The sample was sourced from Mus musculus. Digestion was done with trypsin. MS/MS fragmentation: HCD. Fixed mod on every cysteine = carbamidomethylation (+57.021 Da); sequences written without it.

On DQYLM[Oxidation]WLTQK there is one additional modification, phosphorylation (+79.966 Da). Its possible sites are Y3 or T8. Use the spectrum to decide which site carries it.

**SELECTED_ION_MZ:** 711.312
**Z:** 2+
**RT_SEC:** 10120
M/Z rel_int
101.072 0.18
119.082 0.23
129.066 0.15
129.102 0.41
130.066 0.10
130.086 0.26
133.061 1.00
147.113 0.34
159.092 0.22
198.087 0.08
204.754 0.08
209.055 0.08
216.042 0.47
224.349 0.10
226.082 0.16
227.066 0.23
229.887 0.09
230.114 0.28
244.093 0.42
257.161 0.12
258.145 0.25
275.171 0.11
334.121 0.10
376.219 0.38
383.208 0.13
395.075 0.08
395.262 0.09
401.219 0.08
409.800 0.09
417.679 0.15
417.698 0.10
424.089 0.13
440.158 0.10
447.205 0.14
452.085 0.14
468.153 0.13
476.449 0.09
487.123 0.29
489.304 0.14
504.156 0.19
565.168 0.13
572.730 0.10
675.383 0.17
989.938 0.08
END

DQY[Phospho]LM[Oxidation]WLTQK, modified at Y3. The evidence from y3 at 376.219, b3 at 487.123 and y5 at 675.383 fits Y3 and not T8.

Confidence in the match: almost certain
Peak labels: 101.072 -> immonium Q; 129.102 -> y1-H2O; 130.086 -> y1-NH3; 147.113 -> y1; 159.092 -> immonium W; 216.042 -> immonium Y(ph); 226.082 -> b2-H2O; 227.066 -> b2-NH3; 244.093 -> b2; 257.161 -> y2-H2O; 258.145 -> y2-NH3; 275.171 -> y2; 376.219 -> y3; 383.208 -> internal WLT-H2O; 401.219 -> internal WLT; 447.205 -> internal LM[Oxidation]W; 487.123 -> b3; 489.304 -> y4; 504.156 -> internal Y[Phospho]LM[Oxidation]; 675.383 -> y5